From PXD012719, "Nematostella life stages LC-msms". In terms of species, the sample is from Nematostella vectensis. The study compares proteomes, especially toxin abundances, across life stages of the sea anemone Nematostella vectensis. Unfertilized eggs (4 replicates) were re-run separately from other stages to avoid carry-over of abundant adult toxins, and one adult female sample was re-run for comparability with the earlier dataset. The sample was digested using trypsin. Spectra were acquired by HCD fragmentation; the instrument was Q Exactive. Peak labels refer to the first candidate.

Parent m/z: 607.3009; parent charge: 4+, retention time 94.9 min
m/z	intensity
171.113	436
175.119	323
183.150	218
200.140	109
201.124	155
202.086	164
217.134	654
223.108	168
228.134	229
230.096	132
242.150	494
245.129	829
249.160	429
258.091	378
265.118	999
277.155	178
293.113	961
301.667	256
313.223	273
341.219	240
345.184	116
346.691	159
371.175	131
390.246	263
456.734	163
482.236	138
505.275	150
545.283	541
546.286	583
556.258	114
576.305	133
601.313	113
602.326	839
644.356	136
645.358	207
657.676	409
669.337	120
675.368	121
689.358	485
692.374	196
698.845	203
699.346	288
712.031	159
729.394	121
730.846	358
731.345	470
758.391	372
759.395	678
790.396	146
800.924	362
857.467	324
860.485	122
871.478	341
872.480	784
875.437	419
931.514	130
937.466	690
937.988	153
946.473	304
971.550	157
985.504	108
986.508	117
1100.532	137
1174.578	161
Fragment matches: [(175.12, "y1"), (390.25, "y3"), (505.28, "y4"), (602.33, "y5"), (301.67, "y5++"), (689.36, "y6"), (345.18, "y6++"), (875.44, "y7"), (946.47, "y8"), (1174.58, "y10"), (800.92, "y15++"), (857.47, "y16++"), (657.68, "y18+++"), (712.03, "y19+++"), (293.11, "b2"), (265.12, "a2"), (228.13, "int(IGG)"), (242.15, "int(GAI)"), (313.22, "int(AIK)"), (371.18, "int(PC[Carbamidomethyl]I)"), (556.26, "int(PC[Carbamidomethyl]IGGA)")]
ID: YEYPC[Carbamidomethyl]IGGAIKDIAWSPDSKR 0.99
PTMs: carbamidomethylation on C5; Chemical formula: C109H164N28O33S; Precursor mass error: +0.4 ppm; Share of listed intensity explained: 39%; Bond coverage: 12 of 20; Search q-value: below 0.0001; Source protein: Actin-interacting protein 1 (NEMVEDRAFT_v1g164461, A7RZB4); Taxon: Nematostella vectensis; Measured neutral mass: 2425.174 Da